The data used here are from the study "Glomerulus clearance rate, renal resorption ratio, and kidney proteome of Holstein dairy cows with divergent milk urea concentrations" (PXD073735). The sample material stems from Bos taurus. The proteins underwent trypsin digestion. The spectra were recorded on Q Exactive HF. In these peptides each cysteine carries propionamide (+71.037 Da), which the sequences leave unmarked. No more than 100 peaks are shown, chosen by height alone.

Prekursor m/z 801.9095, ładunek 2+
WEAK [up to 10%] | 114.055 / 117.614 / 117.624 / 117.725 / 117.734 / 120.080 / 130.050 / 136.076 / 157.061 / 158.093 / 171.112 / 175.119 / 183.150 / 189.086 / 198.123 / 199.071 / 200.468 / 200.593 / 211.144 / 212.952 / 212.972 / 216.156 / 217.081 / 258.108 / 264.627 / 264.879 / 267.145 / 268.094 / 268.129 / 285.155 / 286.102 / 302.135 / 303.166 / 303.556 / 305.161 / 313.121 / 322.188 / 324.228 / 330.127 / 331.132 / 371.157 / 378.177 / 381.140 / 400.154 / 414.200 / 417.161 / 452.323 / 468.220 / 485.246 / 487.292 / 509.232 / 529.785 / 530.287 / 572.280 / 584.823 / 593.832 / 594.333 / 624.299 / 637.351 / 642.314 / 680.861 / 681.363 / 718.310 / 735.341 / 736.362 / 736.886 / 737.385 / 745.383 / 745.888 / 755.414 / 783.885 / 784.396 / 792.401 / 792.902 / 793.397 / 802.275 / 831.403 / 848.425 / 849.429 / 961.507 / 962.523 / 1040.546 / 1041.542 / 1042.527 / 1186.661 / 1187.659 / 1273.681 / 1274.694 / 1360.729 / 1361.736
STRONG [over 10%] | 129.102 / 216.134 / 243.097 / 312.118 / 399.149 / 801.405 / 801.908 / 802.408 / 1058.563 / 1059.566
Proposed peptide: [+42.0106]-AESSKPILYSYFR (secure)
Modified residues: acetylation on the N-terminus | Intensity explained: 82% | Bonds covered: 12 of 12 | Protein match: Glutathione S-transferase zeta 1 (GSTZ1, A0A3Q1M3V2) | Taxon: Bos taurus | Neutral mass: 1601.804 Da | Stretches of unproven order: none
Interpreted peaks: 175.119 -> y1; 322.188 -> y2; 485.246 -> y3; 572.280 -> y4; 735.341 -> y5; 848.425 -> y6; 961.507 -> y7; 1058.563 -> y8; 529.785 -> y8^2+; 1186.661 -> y9; 593.832 -> y9^2+; 1273.681 -> y10; 637.351 -> y10^2+; 1360.729 -> y11; 680.861 -> y11^2+; 745.383 -> y12^2+; 114.055 -> b1; 243.097 -> b2; 330.127 -> b3; 417.161 -> b4; 642.314 -> b6; 158.093 -> y1-17; 305.161 -> y2-17; 468.220 -> y3-17; 718.310 -> y5-17; 831.403 -> y6-17; 1040.546 -> y8-18; 1041.542 -> y8-17; 584.823 -> y9-18^2+; 736.886 -> y12-17^2+; 312.118 -> b3-18; 399.149 -> b4-18; 624.299 -> b6-18; 737.385 -> b7-18; 302.135 -> a3; 792.902 -> prec-18^2+; 801.908 -> prec^2+; 183.150 -> internal PI-28; 189.086 -> internal ES-28; 198.123 -> internal SK-18; 199.071 -> internal ES-18; 211.144 -> internal PI; 216.134 -> internal SK; 217.081 -> internal ES; 285.155 -> internal SSK-18; 303.166 -> internal SSK; 324.228 -> internal PIL; 452.323 -> internal KPIL; 487.292 -> internal PILY; 120.080 -> imm F; 136.076 -> imm Y; 313.121 -> b3-18 isotope; 331.132 -> b3 isotope; 400.154 -> b4-18 isotope; 530.287 -> y8^2+ isotope; 594.333 -> y9^2+ isotope; 681.363 -> y11^2+ isotope; 745.888 -> y12^2+ isotope; 793.397 -> prec-18^2+ isotope; 802.408 -> prec^2+ isotope; 849.429 -> y6 isotope; 1059.566 -> y8 isotope; 1187.659 -> y9 isotope; 1274.694 -> y10 isotope; 1361.736 -> y11 isotope